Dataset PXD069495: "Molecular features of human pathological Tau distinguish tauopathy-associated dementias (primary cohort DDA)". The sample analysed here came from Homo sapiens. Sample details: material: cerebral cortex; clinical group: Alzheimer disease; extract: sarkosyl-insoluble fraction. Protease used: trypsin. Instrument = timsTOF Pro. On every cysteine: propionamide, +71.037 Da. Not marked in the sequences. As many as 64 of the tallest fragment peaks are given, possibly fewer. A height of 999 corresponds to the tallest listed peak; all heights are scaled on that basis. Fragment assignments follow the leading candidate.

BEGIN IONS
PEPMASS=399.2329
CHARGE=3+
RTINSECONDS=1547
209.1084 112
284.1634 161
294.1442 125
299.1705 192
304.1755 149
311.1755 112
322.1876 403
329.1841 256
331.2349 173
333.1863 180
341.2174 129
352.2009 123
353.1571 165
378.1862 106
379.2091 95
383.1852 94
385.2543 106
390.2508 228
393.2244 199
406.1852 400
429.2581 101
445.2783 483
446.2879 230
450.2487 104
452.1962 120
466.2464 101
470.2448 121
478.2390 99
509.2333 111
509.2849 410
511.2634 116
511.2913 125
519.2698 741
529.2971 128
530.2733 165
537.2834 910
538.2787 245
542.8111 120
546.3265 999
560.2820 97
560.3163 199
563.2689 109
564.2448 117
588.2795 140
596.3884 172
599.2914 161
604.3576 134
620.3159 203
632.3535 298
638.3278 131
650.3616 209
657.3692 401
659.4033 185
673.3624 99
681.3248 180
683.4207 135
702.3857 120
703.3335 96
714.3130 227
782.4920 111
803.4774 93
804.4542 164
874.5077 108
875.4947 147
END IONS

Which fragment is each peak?
int. NLA at 299.1705, b3-H2O at 304.1755, b3 at 322.1876, int. LTN at 329.1841, y3 at 331.2349, int. HAGS at 353.1571, b4 at 393.2244, y4 at 445.2783, b5 at 450.2487, a6 at 509.2849, b6-H2O at 519.2698, y5-NH3 at 529.2971, b6 at 537.2834, y5 at 546.3265, b7-H2O at 632.3535, b7 at 650.3616, y6 at 659.4033, y8 at 803.4774, y9 at 874.5077

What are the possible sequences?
{"IAHAGSLTNLAK": "99%"}

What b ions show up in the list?
b3, b4, b5, b6 and b7.

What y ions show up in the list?
y3, y4, y5, y6, y8 and y9.

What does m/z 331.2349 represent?
Ion: y3. m/z: 331.2349. Corresponds to the last 3 residues (LAK), charge 1+.